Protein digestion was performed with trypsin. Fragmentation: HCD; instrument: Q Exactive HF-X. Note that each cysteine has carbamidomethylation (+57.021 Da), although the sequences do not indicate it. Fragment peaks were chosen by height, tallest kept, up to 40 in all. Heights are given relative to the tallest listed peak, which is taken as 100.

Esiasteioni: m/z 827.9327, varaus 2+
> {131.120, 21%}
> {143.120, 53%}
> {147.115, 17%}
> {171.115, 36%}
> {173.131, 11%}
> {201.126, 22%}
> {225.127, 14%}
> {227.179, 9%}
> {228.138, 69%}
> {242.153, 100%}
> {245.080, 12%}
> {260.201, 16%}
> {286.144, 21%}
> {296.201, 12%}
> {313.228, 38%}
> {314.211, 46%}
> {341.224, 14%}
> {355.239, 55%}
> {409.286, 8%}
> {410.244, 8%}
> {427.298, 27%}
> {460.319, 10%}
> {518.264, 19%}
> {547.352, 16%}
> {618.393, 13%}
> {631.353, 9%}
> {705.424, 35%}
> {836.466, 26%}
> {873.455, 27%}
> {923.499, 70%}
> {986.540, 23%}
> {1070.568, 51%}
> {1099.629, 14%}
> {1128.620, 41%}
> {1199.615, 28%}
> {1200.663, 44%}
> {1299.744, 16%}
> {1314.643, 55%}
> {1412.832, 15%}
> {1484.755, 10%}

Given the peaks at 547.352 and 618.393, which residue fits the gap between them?
The observed gap, 71.041, agrees with the residue mass of alanine (A), 71.037.

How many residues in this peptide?
Residues: 16.

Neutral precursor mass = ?
M = (m/z − 1.00728) × 2 = 1653.851 Da.

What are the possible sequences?
GLGLDEFSMSASSILK
How sure: 99%

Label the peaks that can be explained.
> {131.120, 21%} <?>
> {143.120, 53%} <a2>
> {147.115, 17%} <y1>
> {171.115, 36%} <b2>
> {173.131, 11%} <int(SI-28)>
> {201.126, 22%} <int(SI)>
> {225.127, 14%} <?>
> {227.179, 9%} <int(IL)>
> {228.138, 69%} <b3>
> {242.153, 100%} <?>
> {245.080, 12%} <int(DE)>
> {260.201, 16%} <y2>
> {286.144, 21%} <int(GLD)>
> {296.201, 12%} <int(SIL-18)>
> {313.228, 38%} <a4>
> {314.211, 46%} <int(SIL)>
> {341.224, 14%} <b4>
> {355.239, 55%} <?>
> {409.286, 8%} <?>
> {410.244, 8%} <?>
> {427.298, 27%} <?>
> {460.319, 10%} <y4>
> {518.264, 19%} <?>
> {547.352, 16%} <y5>
> {618.393, 13%} <y6>
> {631.353, 9%} <?>
> {705.424, 35%} <y7>
> {836.466, 26%} <y8>
> {873.455, 27%} <?>
> {923.499, 70%} <y9>
> {986.540, 23%} <?>
> {1070.568, 51%} <y10>
> {1099.629, 14%} <?>
> {1128.620, 41%} <?>
> {1199.615, 28%} <y11>
> {1200.663, 44%} <?>
> {1299.744, 16%} <?>
> {1314.643, 55%} <y12>
> {1412.832, 15%} <?>
> {1484.755, 10%} <y14>

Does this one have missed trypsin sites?
No missed cleavages.